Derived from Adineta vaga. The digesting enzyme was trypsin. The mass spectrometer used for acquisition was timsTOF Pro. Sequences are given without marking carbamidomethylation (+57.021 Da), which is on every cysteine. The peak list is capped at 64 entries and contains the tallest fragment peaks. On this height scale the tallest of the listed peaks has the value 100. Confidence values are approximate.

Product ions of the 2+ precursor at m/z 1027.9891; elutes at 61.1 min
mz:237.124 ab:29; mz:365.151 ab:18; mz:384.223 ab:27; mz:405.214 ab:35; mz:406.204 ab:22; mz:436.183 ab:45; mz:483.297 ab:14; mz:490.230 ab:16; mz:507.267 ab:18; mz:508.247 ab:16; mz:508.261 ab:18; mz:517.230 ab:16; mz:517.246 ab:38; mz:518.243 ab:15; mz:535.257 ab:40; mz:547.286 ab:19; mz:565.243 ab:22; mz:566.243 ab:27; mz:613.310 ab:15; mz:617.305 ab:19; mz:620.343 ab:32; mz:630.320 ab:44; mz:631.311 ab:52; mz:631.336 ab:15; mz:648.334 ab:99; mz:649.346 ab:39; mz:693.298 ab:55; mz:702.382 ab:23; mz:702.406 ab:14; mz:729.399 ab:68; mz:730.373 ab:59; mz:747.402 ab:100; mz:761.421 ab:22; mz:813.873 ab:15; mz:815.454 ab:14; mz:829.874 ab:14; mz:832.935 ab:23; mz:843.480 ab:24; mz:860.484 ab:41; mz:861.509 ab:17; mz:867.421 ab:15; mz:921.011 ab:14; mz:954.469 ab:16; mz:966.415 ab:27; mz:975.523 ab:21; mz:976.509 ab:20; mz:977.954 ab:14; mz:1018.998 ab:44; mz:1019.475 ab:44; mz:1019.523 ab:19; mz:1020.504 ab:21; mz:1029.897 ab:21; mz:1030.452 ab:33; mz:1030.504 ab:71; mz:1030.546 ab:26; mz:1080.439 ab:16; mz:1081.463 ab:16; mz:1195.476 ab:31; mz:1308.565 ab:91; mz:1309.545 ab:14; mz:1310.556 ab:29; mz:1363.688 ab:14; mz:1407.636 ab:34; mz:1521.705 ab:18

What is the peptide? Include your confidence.
* TYGNVLVLDNCIQCTER [0.99]

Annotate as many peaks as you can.
237.124 a2
384.223 internal-GNVL
405.214 y3
436.183 b4
517.246 b5-H2O
535.257 b5
565.243 y4
620.343 a6
630.320 b6-H2O
631.311 b6-NH3
648.334 b6
693.298 y5
729.399 b7-H2O
730.373 b7-NH3
747.402 b7
860.484 b8
867.421 y14^2+
966.415 y7
975.523 b9
1019.475 prec-NH3^2+
1195.476 y9
1308.565 y10
1407.636 y11